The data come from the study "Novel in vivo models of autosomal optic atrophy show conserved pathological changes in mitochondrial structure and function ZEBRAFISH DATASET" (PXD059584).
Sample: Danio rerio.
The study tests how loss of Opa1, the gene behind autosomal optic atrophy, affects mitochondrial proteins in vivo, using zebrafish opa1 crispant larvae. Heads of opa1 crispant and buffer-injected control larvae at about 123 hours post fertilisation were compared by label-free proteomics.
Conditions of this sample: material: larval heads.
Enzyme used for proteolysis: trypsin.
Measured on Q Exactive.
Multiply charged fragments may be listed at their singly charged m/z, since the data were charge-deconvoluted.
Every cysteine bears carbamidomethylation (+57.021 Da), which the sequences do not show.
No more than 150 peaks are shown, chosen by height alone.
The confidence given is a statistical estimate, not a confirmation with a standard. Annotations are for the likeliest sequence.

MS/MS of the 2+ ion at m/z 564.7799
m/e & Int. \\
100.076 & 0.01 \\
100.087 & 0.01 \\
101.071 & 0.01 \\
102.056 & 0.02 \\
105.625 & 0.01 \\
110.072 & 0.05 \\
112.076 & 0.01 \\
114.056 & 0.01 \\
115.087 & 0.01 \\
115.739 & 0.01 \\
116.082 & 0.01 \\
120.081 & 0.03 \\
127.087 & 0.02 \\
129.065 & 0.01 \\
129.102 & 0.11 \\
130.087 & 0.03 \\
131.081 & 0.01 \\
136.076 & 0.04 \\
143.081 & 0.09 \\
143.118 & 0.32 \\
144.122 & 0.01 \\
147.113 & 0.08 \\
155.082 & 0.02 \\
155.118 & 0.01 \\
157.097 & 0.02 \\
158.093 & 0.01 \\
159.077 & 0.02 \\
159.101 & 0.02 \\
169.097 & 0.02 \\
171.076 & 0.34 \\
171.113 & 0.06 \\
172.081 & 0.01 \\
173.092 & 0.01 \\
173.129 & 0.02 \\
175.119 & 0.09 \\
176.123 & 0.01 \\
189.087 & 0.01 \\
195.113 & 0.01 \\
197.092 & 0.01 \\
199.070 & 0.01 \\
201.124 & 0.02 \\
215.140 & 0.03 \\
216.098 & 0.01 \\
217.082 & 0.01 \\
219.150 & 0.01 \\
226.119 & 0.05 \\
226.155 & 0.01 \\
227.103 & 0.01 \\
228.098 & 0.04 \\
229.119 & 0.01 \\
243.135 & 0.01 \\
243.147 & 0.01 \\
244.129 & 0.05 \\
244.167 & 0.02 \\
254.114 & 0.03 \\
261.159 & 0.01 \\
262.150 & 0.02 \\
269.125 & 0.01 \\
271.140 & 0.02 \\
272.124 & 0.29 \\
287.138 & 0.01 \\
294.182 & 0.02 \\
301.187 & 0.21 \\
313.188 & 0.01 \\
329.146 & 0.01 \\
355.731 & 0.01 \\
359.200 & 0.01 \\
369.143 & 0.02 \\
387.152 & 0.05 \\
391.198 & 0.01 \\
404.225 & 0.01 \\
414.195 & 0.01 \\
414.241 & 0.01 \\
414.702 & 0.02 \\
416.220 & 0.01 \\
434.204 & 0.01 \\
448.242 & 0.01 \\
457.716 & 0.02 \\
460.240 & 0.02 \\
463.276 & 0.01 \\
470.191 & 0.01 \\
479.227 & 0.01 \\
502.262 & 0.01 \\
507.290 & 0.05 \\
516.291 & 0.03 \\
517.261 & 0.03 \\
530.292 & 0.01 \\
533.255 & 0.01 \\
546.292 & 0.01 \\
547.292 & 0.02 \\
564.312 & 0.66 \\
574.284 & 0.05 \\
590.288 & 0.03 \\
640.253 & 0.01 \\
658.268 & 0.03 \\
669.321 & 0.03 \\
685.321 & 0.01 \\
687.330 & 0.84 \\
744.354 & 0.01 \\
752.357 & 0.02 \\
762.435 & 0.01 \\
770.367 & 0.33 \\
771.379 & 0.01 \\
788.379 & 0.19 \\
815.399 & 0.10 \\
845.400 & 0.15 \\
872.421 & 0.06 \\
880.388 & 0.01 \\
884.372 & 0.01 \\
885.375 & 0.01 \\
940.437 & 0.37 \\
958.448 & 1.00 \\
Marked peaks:
GP-CO internal: 127.087
y1-H2O: 129.102
y1-NH3: 130.087
GT-CO internal: 131.081
P(+15.99)G-CO internal: 143.081
a2: 143.118
a2 isotope: 144.122
y1: 147.113
GP internal: 155.082
GT internal: 159.077
P(+15.99)G internal: 171.076
b2: 171.113
P(+15.99)G internal isotope: 172.081
TD-CO internal: 189.087
TD-H2O internal: 199.070
TD internal: 217.082
y2-H2O: 226.155
y2: 244.167
P(+15.99)GT-H2O internal: 254.114
P(+15.99)GT internal: 272.124
y3: 301.187
GTP(+15.99)G internal: 329.146
P(+15.99)GTD internal: 387.152
y9-H2O²⁺: 414.195
y5: 517.261
y6: 574.284
y7-H2O: 669.321
y7: 687.330
y8-H2O: 770.367
y8: 788.379
y9: 845.400
y10-H2O: 940.437
y10: 958.448
ID: GLP(+15.99)GTP(+15.99)GTDGPK
Reliability: 75%